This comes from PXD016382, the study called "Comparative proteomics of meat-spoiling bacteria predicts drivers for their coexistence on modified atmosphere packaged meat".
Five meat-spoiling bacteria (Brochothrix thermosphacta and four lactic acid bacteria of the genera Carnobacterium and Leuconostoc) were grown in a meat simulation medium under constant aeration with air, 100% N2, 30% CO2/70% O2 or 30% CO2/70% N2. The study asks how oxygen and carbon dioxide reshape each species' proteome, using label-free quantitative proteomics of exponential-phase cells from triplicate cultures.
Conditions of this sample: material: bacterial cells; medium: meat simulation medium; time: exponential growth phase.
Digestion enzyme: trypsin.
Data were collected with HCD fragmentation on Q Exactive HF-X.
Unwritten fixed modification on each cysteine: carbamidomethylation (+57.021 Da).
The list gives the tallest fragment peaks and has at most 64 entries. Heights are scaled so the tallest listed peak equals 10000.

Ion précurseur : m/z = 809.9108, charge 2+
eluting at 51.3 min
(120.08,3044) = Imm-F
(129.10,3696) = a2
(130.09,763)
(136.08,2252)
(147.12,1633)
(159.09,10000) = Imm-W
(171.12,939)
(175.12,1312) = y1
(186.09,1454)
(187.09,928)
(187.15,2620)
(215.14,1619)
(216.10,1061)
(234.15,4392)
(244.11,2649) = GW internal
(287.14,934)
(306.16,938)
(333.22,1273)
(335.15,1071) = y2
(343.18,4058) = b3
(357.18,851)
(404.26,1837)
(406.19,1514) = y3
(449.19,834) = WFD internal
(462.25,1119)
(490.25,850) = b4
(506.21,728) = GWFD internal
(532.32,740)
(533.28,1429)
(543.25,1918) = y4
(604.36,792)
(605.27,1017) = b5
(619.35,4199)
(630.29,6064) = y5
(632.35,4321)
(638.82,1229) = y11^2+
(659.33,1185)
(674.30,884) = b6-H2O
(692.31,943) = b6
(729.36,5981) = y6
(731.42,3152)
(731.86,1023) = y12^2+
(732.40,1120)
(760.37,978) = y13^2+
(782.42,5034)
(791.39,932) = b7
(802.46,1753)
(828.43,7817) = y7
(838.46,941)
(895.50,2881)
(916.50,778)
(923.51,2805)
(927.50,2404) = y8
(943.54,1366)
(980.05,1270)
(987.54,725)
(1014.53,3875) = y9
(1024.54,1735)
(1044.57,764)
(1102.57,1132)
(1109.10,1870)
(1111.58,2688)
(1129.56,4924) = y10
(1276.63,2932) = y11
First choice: VGWFDSVVVSHACR (prob. 90%)
Modifications: only the fixed ones; Chemical formula: C72H107N21O20S; Error: +21.5 ppm; Precursor neutral mass: 1617.807 Da
Looks chimeric with: KFDAAVVANADNTSELYSQAVSK (3+), giving y1 147.12, y2 234.15, y3 333.22, y4 404.26, y5 532.32, b5 533.28, y6 619.35, b6 632.35, b7 731.42, y7 782.42, b8 802.46, y8 895.50, b9 916.50, b10 987.54, y9 1024.54, b11 1102.57, y10 1111.58